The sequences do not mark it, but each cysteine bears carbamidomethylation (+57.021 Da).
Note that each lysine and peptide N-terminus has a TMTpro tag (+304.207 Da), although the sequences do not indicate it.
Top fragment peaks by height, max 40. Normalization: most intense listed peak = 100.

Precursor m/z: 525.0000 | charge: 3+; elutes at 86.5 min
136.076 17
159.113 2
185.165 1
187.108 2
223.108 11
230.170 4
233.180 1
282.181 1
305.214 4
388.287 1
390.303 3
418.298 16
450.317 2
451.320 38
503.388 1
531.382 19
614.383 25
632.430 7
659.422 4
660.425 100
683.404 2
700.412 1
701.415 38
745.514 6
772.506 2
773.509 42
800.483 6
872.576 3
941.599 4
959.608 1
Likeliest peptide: LLEIVSYK
Probability correct: 99%
Next best: n/a
Mods: only the fixed ones
Theoretical neutral mass: 1571.9784 Da
Error: -0.1 ppm
Share of listed intensity explained: 92%
Protein match: Ubiquitin carboxyl-terminal hydrolase 7 (Usp7, Q4VSI4)
Residues: 942-949
Measured neutral mass: 1571.978 Da
Fragment ions: 136.076 immonium Y | 159.113 int(VS-CO) | 187.108 int(VS) | 305.214 whole tag | 390.303 a1 | 418.298 b1 | 451.320 y1 | 503.388 a2 | 531.382 b2 | 614.383 y2 | 632.430 a3 | 660.425 b3 | 683.404 y3-H2O | 701.415 y3 | 745.514 a4 | 773.509 b4 | 800.483 y4 | 872.576 b5 | 941.599 b6-H2O | 959.608 b6

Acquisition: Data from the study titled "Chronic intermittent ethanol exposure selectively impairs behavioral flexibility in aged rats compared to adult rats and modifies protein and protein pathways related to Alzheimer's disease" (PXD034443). The biological source of the sample is Rattus norvegicus. Experimental condition: material: hippocampus; time: young adult (8 weeks old at start); tmt mix: ethanol gavage and water gavage rats; fraction: 18. The digestion used trypsin. The instrument used was Q Exactive HF.